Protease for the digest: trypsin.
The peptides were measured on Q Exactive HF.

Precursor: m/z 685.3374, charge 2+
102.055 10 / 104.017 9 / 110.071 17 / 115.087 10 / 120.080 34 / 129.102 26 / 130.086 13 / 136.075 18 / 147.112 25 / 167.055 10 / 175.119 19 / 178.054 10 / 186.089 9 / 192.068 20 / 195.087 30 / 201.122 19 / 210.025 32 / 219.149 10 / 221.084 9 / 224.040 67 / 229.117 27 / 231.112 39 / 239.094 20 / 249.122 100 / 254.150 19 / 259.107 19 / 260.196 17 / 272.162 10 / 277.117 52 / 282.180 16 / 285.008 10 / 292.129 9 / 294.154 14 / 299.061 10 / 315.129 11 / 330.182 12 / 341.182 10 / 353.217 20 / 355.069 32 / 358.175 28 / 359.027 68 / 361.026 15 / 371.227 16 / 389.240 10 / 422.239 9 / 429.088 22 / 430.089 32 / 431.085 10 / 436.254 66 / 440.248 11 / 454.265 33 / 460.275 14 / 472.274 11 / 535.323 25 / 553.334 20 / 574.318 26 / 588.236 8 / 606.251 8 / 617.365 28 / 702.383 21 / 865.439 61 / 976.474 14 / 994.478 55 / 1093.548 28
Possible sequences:
1) EFVEYQNAELK	0.99
Mods: none
Elemental formula: C62H92N14O21
Calculated mass: 1368.6561 Da
Precursor error: +3.0 ppm
Explained intensity: 40%
Precursor neutral mass: 1368.660 Da
Residues the ladder does not order: E1-F2
Assigned peaks:
249.122 → a2
865.439 → y7
994.478 → y8
277.117 → b2
120.080 → imm F
1093.548 → y9
358.175 → b3-H2O
574.318 → y5
129.102 → y1-H2O
147.112 → y1
702.383 → y6
259.107 → b2-H2O
136.075 → imm Y
260.196 → y2
371.227 → y3-H2O
460.275 → y4
976.474 → y8-H2O
130.086 → y1-NH3
315.129 → internal NAE
102.055 → a1
389.240 → y3